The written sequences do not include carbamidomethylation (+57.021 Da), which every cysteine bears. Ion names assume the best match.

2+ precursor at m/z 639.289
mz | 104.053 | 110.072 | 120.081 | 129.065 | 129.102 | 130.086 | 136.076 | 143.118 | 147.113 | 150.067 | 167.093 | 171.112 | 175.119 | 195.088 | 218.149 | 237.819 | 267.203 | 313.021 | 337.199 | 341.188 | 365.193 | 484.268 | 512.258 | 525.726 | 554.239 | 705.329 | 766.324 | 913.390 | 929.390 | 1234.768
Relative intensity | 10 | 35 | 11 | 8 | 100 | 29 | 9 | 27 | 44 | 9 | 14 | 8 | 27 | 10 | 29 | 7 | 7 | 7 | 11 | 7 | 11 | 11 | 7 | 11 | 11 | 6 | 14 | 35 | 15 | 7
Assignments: 104.053 Imm-M, 110.072 Imm-H, 120.081 Imm-F, 129.102 y1-H2O, 130.086 y1-NH3, 143.118 a2, 147.113 y1, 167.093 int(GH-CO), 171.112 b2, 195.088 int(GH), 218.149 y2, 337.199 a4, 365.193 b4, 484.268 a5, 512.258 b5, 525.726 y8++, 554.239 y9++, 766.324 y6, 913.390 y7, 929.390 b8
Candidate sequences:
  GIGHFCQEMAK (confidence 90%)
Chemical formula: C54H84N16O16S2 | Calculated monoisotopic mass: 1276.5693 Da | Explained intensity: 82% | Stretches of unproven order: G1-I2, C6-E8

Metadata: The sample comes from Homo sapiens. Cleavage enzyme: trypsin. Source instrument: Q Exactive HF.